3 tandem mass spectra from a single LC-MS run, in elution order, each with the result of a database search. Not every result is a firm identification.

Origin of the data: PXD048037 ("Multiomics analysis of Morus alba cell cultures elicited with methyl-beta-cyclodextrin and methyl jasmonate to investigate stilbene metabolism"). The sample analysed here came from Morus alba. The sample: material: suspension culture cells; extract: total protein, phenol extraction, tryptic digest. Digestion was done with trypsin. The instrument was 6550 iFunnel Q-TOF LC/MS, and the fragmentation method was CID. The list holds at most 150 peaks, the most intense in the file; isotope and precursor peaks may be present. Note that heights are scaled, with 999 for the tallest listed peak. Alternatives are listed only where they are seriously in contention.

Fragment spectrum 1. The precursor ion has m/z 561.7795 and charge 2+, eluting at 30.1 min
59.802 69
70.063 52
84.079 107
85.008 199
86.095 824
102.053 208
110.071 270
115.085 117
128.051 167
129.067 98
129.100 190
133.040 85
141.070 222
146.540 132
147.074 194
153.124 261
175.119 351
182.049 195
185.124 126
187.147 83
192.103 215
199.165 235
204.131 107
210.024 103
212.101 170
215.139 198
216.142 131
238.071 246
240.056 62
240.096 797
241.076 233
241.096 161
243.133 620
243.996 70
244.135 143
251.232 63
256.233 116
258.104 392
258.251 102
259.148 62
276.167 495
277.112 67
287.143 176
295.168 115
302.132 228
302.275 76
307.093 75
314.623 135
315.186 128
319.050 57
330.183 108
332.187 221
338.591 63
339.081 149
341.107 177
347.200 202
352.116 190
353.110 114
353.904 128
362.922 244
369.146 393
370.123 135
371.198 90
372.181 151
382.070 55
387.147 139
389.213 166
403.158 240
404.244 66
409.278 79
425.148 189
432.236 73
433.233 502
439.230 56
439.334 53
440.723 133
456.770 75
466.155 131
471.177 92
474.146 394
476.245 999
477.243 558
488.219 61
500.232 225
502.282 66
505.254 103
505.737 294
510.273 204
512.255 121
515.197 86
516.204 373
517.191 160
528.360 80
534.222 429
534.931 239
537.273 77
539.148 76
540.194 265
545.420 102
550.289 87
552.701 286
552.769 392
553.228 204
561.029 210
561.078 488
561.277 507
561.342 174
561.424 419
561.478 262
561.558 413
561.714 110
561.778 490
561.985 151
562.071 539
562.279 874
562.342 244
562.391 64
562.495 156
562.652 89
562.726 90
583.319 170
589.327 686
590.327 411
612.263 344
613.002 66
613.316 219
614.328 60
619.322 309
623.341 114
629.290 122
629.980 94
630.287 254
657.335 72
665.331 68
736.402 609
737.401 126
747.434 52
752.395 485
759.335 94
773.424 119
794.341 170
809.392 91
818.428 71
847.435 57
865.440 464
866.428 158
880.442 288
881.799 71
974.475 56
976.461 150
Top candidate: unidentified

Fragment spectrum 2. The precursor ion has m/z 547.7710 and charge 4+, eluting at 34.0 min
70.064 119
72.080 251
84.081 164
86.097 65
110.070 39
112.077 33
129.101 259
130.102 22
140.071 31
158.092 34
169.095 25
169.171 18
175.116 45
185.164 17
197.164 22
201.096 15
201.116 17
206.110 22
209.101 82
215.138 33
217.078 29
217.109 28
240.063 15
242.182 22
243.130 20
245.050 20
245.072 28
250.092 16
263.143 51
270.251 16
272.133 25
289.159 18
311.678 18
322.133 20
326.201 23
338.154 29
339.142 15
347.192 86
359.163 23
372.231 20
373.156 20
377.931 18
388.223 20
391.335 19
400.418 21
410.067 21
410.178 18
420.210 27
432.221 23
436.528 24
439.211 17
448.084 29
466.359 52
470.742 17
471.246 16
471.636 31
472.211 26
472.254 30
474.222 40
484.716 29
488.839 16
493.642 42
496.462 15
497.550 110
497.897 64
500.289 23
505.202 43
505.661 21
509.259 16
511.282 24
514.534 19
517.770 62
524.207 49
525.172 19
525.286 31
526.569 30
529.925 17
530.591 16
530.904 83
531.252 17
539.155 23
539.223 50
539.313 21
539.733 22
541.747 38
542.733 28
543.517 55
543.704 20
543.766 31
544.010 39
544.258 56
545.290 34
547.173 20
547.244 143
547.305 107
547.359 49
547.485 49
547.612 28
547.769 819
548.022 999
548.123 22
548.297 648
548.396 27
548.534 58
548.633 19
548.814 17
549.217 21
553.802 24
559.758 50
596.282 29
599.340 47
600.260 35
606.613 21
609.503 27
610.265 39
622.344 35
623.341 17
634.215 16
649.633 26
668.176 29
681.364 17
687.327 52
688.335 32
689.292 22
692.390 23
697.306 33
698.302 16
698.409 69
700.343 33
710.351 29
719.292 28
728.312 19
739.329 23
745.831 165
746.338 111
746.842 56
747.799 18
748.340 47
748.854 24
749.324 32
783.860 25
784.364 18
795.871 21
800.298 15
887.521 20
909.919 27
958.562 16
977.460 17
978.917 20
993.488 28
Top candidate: KLEDIVPSSHNC[+57.0215]DAPHVNR [medium]
Peaks accounted for:
parent^4 iso1	548.02
parent^4	547.77
immonium V	72.08
y13^2	745.83
immonium K-17	84.08
immonium P	70.06
y13^2 iso1	746.34
y13^3	497.55
y6^2	347.19
b6	698.41
immonium L/I	86.10
y13^2 iso2	746.84
parent-17^4	543.52
y18^3	687.33
y4^2	263.14
b13^2	748.34
b5	599.34
y1	175.12
immonium H	110.07
y10^2	610.27
y9^2	541.75
y5	622.34
b10-17^2	545.29
y1-17	158.09
y12^2	697.31
parent-17^4 iso1	543.77
y4	525.29
y8^2	484.72
y17^3	649.63
y2-17	272.13
b14^2	783.86
b10^2	553.80
b13-18^2	739.33
b2	242.18
y16^3	606.61
y3	388.22
y5^2	311.68
b14^2 iso1	784.36
y2	289.16
internal LEDI	471.25
internal SHN	339.14

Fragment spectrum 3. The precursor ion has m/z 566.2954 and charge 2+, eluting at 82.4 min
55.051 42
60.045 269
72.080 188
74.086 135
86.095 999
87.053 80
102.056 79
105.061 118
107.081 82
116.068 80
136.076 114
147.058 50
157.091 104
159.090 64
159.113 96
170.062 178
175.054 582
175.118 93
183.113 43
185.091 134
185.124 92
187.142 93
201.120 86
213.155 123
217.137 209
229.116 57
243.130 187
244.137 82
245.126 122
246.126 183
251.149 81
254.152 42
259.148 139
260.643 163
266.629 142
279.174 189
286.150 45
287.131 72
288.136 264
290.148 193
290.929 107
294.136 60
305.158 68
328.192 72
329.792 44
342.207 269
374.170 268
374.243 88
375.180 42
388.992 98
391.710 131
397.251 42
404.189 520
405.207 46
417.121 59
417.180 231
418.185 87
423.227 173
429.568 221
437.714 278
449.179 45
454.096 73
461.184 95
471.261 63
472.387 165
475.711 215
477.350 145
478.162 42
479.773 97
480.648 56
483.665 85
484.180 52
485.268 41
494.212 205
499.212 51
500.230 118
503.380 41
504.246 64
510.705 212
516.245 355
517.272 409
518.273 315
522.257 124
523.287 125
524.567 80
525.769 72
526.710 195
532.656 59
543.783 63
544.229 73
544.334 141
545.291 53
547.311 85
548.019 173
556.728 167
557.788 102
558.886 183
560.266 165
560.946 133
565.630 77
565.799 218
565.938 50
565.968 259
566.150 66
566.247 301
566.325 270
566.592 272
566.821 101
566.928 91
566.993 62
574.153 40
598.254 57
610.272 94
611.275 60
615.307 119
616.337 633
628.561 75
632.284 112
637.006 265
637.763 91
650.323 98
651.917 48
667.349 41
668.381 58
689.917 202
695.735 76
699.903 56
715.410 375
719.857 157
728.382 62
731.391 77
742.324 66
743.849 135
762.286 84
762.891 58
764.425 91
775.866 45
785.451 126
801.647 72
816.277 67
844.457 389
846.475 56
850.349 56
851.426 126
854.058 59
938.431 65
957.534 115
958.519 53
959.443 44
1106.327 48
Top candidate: [+43.0058]-MIEVVLNDR [fairly high]
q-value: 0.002 | Source protein: Ubiquitin-like protein 5 (L484_008053, W9R5S1) | Protein positions: 1-9 | Residues whose order the peaks leave open: none
Peaks accounted for:
immonium L/I	86.10
y5	616.34
b1	175.05
y3	404.19
y4	517.27
y7	844.46
y6	715.41
b4	516.25
b2	288.14
b3	417.18
y2	290.15
immonium V	72.08
b5	615.31
y8	957.53
parent-17^2	557.79
y1	175.12
b3 iso1	418.19
immonium E	102.06
a1	147.06